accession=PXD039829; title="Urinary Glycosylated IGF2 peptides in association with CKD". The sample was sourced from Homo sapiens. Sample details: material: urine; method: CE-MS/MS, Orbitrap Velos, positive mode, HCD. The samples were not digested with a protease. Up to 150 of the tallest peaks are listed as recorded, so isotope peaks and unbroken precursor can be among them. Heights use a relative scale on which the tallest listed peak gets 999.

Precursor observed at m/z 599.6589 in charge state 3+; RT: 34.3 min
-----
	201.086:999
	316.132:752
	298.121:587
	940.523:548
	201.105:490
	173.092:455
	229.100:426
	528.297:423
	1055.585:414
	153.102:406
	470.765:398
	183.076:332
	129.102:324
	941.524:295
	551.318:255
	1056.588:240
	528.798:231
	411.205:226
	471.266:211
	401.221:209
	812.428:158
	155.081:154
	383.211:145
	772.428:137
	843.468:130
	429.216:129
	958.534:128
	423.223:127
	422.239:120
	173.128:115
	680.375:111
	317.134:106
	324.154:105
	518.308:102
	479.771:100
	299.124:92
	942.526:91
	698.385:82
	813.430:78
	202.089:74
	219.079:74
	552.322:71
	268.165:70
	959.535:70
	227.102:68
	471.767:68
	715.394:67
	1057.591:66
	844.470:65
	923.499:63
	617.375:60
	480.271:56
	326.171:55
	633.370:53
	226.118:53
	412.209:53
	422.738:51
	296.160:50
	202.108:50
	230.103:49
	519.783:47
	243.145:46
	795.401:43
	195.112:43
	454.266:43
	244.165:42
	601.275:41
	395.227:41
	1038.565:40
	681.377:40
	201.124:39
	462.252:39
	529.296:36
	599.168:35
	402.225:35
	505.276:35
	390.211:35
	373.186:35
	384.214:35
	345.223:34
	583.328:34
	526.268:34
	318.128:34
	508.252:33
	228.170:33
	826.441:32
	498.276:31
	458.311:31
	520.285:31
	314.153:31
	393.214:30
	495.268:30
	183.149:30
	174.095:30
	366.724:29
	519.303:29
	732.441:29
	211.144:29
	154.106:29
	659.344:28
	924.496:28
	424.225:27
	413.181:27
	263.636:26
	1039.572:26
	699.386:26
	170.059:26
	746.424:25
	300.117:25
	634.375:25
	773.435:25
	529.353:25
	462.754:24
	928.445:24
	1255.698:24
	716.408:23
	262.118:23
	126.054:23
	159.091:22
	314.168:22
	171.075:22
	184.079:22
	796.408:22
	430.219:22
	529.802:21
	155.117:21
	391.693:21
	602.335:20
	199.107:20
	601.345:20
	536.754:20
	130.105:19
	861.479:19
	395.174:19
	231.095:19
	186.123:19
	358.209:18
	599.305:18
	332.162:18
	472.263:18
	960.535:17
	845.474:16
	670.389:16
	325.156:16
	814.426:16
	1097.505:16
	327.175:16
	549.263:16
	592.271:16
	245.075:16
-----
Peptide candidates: {"EAIPMSIPPEVKFNKP": "very strong, 99%"}
Molecular formula: C83H133N19O23S
Monoisotopic mass: 1795.9542 Da
Explained intensity: 64%
Bonds covered: 11 of 15
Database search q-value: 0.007
Protein: Alpha-1-antitrypsin (SERPINA1, P01009)
Location: 378-393
Protein's organism: Homo sapiens
Neutral mass: 1795.955 Da
Order not shown by the fragments: E1-A2, P4-M5, S6-I7, K15-P16
Peak assignments: 201.086: b(2); 316.132: internal PMS; 298.121: internal PMS-H2O; 940.523: y(8)-H2O; 173.092: a(2); 528.297: y(9)^2; 1055.585: y(9); 470.765: y(8)-H2O^2; 183.076: b(2)-H2O; 941.524: y(8)-H2O M+1; 551.318: internal PPEVK; 1056.588: y(9) M+1; 528.798: y(9)^2 M+1; 471.266: y(8)-H2O^2 M+1; 843.468: y(7)-H2O; 429.216: internal IPMS; 958.534: y(8); 423.223: internal PPEV; 422.239: y(7)-H2O^2; 317.134: internal PMS M+1; 324.154: internal PPE; 518.308: internal KFNK; 479.771: y(8)^2; 299.124: internal PMS-H2O M+1; 942.526: y(8)-H2O M+2; 698.385: internal PPEVKF; 202.089: b(2) M+1; 552.322: internal PPEVK M+1; 959.535: y(8) M+1; 471.767: y(8)-H2O^2 M+2; 1057.591: y(9) M+2; 844.470: y(7)-H2O M+1; 480.271: y(8)^2 M+1; 326.171: internal PEV; 633.370: y(5); 422.738: y(7)-H2O^2 M+1; 296.160: b(3)-H2O; 519.783: y(9)-NH3^2; 454.266: internal PEVK; 244.165: y(2); 395.227: internal SIPP; 1038.565: y(9)-NH3; 529.296: y(9)^2 M+2; 505.276: y(4); 390.211: internal KFN; 526.268: internal PMSIP; 520.285: y(9)-NH3^2 M+1; 314.153: internal MSI-H2O; 393.214: b(4)-H2O; 495.268: y(13)^3; 174.095: a(2) M+1; 366.724: y(6)^2; 732.441: y(6); 424.225: internal PPEV M+1; 1039.572: y(9)-NH3 M+1; 699.386: internal PPEVKF M+1; 634.375: y(5) M+1; 1255.698: y(11); 314.168: b(3); 184.079: b(2)-H2O M+1; 430.219: internal IPMS M+1; 529.802: y(9)^2 M+3; 861.479: y(7); 358.209: y(3); 332.162: internal MSI; 960.535: y(8) M+2; 845.474: y(7)-H2O M+2; 325.156: internal PPE M+1; 327.175: internal PEV M+1